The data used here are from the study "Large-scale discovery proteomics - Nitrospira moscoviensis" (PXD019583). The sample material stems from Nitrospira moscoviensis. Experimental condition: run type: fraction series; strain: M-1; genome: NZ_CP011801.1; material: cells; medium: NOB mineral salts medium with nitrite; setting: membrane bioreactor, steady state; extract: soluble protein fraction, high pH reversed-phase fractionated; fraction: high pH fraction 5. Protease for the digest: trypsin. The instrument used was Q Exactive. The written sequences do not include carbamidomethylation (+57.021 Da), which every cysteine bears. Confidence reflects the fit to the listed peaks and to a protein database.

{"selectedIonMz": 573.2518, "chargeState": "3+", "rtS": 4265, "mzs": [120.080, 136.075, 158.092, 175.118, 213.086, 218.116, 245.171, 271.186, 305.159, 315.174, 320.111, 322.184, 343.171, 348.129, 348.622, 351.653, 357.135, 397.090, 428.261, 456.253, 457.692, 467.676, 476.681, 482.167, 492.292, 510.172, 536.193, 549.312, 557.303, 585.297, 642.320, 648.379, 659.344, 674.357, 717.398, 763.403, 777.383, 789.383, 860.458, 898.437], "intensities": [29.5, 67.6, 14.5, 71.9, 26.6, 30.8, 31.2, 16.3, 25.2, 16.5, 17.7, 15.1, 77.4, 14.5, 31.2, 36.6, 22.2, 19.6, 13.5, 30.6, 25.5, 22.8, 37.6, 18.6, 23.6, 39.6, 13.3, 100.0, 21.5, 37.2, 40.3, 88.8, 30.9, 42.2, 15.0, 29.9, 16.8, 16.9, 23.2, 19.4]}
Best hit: unknown
Neutral mass: 1716.734 Da